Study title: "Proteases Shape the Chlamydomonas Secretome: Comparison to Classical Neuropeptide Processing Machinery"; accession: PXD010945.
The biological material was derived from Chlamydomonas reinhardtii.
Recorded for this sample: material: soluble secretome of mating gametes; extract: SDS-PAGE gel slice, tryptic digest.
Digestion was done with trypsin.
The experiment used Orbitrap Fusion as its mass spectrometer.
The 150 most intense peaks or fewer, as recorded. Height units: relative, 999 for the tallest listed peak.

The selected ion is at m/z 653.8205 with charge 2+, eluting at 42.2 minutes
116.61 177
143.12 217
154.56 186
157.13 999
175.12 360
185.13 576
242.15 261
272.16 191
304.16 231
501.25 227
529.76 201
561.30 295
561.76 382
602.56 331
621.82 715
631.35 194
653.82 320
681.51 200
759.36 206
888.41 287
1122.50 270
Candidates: {"ALGLEM[Oxidation]DKEER": "very strong, 99%"}
Mods: oxidation on M6
Elemental formula: C53H91N15O21S
Backbone bonds with an ion: 5 of 10
Source protein: tRNA nucleotidyltransferase/poly(A) polymerase RNA and SrmB- binding domain-containing protein (CHLRE_17g726000v5, A0A2K3CQM4)
Protein positions: 55-65
Taxon: Chlamydomonas reinhardtii
Order not shown by the fragments: A1-L2, L4-D7, K8-E9
Labelled peaks: [(157.13, "a2"), (175.12, "y1"), (185.13, "b2"), (242.15, "b3"), (304.16, "y2"), (529.76, "y9-CH4SO++"), (561.30, "y4"), (561.76, "y9++"), (621.82, "p-CH4SO++"), (653.82, "p++"), (888.41, "y7-CH4SO")]